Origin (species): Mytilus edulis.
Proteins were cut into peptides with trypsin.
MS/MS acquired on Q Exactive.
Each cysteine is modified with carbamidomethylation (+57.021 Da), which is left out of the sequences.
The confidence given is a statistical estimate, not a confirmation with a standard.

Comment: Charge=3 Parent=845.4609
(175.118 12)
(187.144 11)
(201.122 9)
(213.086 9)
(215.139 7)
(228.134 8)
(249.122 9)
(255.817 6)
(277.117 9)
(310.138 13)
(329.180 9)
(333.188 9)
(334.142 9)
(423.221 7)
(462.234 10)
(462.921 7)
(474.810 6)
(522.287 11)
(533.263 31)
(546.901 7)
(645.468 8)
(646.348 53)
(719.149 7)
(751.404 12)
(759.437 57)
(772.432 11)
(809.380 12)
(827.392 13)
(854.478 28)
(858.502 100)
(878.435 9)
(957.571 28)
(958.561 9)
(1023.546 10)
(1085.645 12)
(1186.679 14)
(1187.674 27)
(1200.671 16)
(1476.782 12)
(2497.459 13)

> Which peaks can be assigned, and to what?
175.118 → y1 +R
333.188 → y3 +SA
462.234 → y4 +E
533.263 → y5 +A
646.348 → y6 +I
759.437 → y7 +L
858.502 → y8 +V
957.571 → y9 +V
1085.645 → y10 +Q
1186.679 → y11 +T
854.478 → y16(2+)
827.392 → b7
334.142 → b3-18
809.380 → b7-18
201.122 → VT internal
213.086 → PD internal
228.134 → QV internal
249.122 → TF internal
310.138 → PPD internal
329.180 → QVT internal
423.221 → PPDL internal
522.287 → PPDLV internal

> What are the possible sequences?
YSTFQVTPPDLVTQVVLIAESAR [high, 90%]

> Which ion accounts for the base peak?
m/z 858.502 is y8: the last 8 residues (VLIAESAR), charge 1+.